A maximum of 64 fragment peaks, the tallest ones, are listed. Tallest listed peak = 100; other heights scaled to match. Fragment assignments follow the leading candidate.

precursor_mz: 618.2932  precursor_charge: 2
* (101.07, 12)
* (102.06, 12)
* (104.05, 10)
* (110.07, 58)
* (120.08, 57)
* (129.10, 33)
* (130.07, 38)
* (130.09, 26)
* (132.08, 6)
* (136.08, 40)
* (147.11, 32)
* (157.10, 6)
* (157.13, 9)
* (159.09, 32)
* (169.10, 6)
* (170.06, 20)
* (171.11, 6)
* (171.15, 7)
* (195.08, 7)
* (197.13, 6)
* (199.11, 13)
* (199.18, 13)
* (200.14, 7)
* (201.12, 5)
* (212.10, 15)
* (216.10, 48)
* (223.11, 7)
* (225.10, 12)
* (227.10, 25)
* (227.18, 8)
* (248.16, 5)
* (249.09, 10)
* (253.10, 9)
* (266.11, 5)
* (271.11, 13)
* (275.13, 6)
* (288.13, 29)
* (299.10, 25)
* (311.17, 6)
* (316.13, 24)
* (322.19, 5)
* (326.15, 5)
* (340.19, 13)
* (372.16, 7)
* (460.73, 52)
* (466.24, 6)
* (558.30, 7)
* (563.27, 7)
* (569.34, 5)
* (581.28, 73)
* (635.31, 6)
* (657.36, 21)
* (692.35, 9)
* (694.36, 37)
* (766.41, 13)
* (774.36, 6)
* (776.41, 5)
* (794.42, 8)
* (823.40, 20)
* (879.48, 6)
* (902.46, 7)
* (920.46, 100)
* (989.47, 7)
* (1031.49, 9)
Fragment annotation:
| m/z | ion |
|---|---|
| 102.06 | immonium E |
| 120.08 | immonium F |
| 129.10 | y1-H2O+ |
| 130.09 | y1-NH3+ |
| 147.11 | y1+ |
| 159.09 | immonium W |
| 199.11 | internal EP-CO |
| 227.10 | internal EP |
| 288.13 | a2+ |
| 316.13 | b2+ |
| 340.19 | internal PEL |
| 460.73 | y8++ |
| 563.27 | y5-H2O+ |
| 581.28 | y5+ |
| 694.36 | y6+ |
| 823.40 | y7+ |
| 920.46 | y8+ |
| 1031.49 | y9-H2O+ |
Likeliest peptide: WEPELPSCFK, probability 99%
Mods: none; Calculated monoisotopic mass: 1234.5692 Da; Mass error: +2.1 ppm; Matched intensity: 52%; Bond coverage: 5 of 9; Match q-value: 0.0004; Species: Mus musculus; Precursor neutral mass: 1234.572 Da

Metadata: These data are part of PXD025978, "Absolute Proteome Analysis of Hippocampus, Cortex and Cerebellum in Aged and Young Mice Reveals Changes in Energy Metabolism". The sample analysed here came from Mus musculus. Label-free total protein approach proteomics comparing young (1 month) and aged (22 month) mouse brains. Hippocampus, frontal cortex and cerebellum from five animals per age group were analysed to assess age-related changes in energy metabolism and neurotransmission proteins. Conditions of this sample: strain: C57BL/10J; extract: SDS lysate, MED FASP LysC and trypsin digest. Peptides were generated by digestion with trypsin. Data were collected with HCD fragmentation on Q Exactive HF.